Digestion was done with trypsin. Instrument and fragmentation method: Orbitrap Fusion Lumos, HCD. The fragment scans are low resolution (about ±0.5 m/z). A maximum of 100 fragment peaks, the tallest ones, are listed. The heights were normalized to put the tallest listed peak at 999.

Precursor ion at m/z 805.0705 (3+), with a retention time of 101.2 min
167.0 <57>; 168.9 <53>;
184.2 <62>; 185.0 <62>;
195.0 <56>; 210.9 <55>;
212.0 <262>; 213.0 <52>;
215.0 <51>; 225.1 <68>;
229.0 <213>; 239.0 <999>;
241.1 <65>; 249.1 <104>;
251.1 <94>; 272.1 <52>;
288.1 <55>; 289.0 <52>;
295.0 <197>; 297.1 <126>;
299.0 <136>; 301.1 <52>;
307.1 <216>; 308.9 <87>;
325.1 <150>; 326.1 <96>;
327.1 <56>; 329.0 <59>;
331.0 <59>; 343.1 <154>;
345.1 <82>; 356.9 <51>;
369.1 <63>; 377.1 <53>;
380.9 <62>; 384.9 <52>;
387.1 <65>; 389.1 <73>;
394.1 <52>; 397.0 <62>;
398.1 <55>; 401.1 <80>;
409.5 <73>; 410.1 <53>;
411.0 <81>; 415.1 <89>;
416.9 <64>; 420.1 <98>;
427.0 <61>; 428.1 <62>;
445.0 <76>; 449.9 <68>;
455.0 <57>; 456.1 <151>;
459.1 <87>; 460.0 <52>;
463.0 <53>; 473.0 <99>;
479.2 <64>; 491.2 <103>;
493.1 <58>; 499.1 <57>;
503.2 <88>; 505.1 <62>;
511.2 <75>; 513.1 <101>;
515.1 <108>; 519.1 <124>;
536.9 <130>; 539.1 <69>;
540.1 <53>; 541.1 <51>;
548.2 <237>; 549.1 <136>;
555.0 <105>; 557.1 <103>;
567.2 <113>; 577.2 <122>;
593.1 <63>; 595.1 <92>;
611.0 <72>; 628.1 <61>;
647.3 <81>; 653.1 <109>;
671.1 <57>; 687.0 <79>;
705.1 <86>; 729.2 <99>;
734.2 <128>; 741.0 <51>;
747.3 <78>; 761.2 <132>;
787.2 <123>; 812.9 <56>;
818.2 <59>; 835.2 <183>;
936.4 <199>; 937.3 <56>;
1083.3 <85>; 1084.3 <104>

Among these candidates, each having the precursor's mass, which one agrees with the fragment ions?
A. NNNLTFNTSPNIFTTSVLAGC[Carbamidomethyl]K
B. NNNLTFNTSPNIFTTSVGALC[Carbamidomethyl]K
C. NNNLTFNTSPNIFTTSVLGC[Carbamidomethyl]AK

B - NNNLTFNTSPNIFTTSVGALC[Carbamidomethyl]K.

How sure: very high, 99%
Peak identities:
mz,ion
212.0,b_2-NH3
229.0,b_2
307.1,y_2
325.1,b_3-H2O
343.1,b_3
420.1,y_3
456.1,b_4
491.2,y_4
548.2,y_5
557.1,b_5
647.3,y_6
734.2,y_7
818.2,b_7
835.2,y_8
936.4,y_9
937.3,y_9 iso1
1083.3,y_10